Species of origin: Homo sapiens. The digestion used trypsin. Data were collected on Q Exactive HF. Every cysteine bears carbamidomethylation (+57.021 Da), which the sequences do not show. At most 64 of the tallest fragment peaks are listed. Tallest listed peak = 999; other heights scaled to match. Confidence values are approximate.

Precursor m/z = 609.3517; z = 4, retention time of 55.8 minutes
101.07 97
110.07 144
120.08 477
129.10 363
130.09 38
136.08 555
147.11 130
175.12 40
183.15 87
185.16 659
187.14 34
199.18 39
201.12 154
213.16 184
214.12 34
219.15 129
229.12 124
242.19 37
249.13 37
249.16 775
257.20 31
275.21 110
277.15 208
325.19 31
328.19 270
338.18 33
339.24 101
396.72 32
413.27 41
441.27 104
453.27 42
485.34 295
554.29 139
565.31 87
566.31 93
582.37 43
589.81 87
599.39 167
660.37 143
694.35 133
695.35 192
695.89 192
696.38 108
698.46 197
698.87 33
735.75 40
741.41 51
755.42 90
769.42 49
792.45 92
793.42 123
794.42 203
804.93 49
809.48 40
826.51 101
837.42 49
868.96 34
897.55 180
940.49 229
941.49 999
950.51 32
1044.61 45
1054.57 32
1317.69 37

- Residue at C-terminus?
  Lysine, K.

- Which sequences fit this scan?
    IVDLIKGQHLSDAFAQVNPLKK (0.99)

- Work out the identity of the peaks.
  147.11 is y1 | 275.21 is y2 | 485.34 is y4 | 599.39 is y5 | 698.46 is y6 | 826.51 is y7 | 897.55 is y8 | 1044.61 is y9 | 741.41 is y20^3 | 213.16 is b2 | 328.19 is b3 | 441.27 is b4 | 660.37 is b12^2 | 695.89 is b13^2 | 769.42 is b14^2 | 804.93 is b15^2 | 868.96 is b16^2 | 129.10 is y1-H2O | 130.09 is y1-NH3 | 257.20 is y2-H2O | 582.37 is y5-NH3 | 809.48 is y7-NH3 | 185.16 is a2 | 413.27 is a4 | 325.19 is NPL internal | 338.18 is HLS internal | 339.24 is PLK internal | 101.07 is imm. Q | 110.07 is imm. H | 120.08 is imm. F

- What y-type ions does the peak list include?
  y1, y2, y4, y5, y6, y7, y8, y9 and y20.

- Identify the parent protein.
  Glutathione S-transferase theta-1 (GSTT1, P30711), residues 32 to 53.

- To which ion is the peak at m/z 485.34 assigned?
  The m/z 485.34 peak is y4, meaning the last 4 residues (PLKK), charge 1+.

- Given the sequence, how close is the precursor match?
  Against the calculated m/z of 609.3509, the error is +1.4 ppm.